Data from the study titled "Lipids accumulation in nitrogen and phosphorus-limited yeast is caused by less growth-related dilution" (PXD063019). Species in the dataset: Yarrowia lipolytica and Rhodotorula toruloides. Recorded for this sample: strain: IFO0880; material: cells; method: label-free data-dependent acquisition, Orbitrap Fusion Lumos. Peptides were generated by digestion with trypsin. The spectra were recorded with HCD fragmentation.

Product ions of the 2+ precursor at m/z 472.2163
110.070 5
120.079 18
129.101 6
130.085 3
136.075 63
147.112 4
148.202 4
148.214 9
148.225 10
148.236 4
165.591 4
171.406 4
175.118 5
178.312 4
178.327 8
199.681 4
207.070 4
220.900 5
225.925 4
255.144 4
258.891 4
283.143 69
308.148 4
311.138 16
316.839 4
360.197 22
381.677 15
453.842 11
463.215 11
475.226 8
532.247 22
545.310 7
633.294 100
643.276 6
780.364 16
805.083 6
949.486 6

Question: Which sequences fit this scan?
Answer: {"YFTGDGAGR": "99%"}

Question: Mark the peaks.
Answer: immonium F (120.079); immonium Y (136.075); y1 (175.118); a2 (283.143); y7-H2O^2 (308.148); b2 (311.138); y4 (360.197); y8-H2O^2 (381.677); parent-H2O^2 (463.215); y5 (475.226); y6 (532.247); y7 (633.294); y8 (780.364)

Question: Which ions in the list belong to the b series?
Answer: b2.